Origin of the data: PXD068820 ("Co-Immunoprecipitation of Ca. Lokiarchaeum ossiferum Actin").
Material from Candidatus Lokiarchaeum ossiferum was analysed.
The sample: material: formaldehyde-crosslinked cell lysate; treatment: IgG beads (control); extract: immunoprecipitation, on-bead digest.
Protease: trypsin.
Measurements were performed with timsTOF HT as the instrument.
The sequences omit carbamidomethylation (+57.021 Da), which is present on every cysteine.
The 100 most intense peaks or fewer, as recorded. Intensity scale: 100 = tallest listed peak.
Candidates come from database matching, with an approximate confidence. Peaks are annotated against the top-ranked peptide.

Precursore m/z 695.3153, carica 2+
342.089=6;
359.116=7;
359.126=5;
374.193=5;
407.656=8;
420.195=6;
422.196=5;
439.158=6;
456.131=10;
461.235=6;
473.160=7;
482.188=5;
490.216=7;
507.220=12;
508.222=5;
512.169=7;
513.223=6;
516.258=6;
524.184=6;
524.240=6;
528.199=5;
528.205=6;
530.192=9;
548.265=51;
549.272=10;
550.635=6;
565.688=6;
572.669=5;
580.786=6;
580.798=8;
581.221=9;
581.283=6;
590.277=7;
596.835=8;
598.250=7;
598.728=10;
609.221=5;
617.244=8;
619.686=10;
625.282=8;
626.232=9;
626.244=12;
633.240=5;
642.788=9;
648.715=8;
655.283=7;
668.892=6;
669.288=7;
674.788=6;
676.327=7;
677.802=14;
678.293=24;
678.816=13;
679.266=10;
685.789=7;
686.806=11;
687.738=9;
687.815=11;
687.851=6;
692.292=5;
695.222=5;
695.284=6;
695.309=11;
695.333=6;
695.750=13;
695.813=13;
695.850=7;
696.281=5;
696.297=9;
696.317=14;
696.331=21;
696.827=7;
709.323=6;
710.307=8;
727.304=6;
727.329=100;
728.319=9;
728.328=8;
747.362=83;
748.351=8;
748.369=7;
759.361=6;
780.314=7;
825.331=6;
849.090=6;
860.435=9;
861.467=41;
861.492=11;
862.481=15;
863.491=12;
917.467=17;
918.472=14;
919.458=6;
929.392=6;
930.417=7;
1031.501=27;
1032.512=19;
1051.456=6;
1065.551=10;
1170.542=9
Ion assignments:
ion	m/z
b3-NH3	342.089
b3	359.116
b4-NH3	456.131
y4	461.235
b4	473.160
b5-H2O	512.169
y10^2+	516.258
b5	530.192
y5	548.265
y5 isotope	549.272
y11^2+	580.786
y11^2+ isotope	581.283
b6-NH3	626.244
y6	676.327
parent-NH3^2+	686.806
parent^2+	695.309
parent^2+ isotope	695.813
y7	747.362
y7 isotope	748.369
b8-NH3	825.331
y8	860.435
y9	917.467
y9 isotope	918.472
b9	929.392
y10	1031.501
y10 isotope	1032.512
Ranking:
  DNENGLAQSQGEK, 0.99
PTMs: none; Calculated monoisotopic mass: 1388.6168 Da; Share of listed intensity explained: 34%; Bonds covered: 8 of 12; From protein: Chromosome partition protein Smc (NEF87_001192, A0ABY6HPT7); Location: 1125-1137; Neutral mass: 1388.616 Da; Order not shown by the fragments: D1-N2, Q10-K13